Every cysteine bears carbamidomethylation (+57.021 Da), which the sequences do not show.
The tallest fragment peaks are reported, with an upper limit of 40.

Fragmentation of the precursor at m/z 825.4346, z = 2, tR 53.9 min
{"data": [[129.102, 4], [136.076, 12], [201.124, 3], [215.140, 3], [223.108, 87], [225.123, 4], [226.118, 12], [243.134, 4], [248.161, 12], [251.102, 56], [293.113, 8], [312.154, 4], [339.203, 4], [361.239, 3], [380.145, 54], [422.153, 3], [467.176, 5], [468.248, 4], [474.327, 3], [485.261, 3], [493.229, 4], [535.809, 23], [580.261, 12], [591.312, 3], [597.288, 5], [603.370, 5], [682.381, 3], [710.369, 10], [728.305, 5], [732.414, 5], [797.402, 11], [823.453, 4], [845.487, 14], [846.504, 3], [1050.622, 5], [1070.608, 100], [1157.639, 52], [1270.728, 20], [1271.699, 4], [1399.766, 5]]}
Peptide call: SYELSPQLEELITK, probability 99%
PTMs: none | Chemical formula: C74H120N16O26 | Calculated mass: 1648.8560 Da | Precursor error: -0.8 ppm | Intensity explained: 89% | Bonds covered: 8 of 13 | Protein match: Retinoic acid receptor gamma (RARG, P13631) | Residues: 179-192 | Neutral mass: 1648.855 Da | Order not fixed by the main ion series: S1-Y2, P6-L8, T13-K14
Matched peaks:
248.16 → y2
474.33 → y4
603.37 → y5
732.41 → y6
1070.61 → y9
535.81 → y9^2
1157.64 → y10
1270.73 → y11
1399.77 → y12
251.10 → b2
380.15 → b3
493.23 → b4
580.26 → b5
129.10 → y1-H2O
223.11 → a2
201.12 → internal LS
215.14 → internal IT
225.12 → internal EL-H2O
226.12 → internal PQ
243.13 → internal EL
293.11 → internal YE
339.20 → internal PQL
468.25 → internal PQLE
485.26 → internal LEEL
597.29 → internal PQLEE
710.37 → internal PQLEEL
136.08 → imm Y

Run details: Species sampled: Homo sapiens. Peptide fragmentation: HCD.